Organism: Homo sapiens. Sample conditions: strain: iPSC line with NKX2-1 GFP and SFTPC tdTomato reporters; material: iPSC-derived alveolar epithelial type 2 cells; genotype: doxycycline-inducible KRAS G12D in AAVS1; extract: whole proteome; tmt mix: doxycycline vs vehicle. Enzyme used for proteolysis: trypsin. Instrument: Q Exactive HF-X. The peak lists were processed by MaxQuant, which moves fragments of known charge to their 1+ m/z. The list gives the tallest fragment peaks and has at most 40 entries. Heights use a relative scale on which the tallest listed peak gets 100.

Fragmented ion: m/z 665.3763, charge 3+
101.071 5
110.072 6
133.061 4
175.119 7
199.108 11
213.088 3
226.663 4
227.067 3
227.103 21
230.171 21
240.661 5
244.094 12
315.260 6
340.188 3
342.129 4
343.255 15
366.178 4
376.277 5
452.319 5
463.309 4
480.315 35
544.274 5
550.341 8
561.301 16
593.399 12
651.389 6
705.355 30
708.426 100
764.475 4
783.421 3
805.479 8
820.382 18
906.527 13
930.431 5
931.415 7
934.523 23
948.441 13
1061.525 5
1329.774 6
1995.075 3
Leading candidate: DQITSK(+229.16)EAQLTSSK(+229.16) - highly likely
Theoretical neutral mass: 1993.1097 Da; Mass error: -1.3 ppm; Intensity explained: 15%; Bonds covered: 6 of 13; Protein's organism: Homo sapiens
Ion assignments: 230.17 [cleaved tag] | 244.09 [b2+] | 550.34 [y3+] | 651.39 [y4+] | 376.28 [y1+] | 101.07 [Imm-Q] | 463.31 [y2+] | 764.48 [y5+] | 227.07 [b2-NH3+]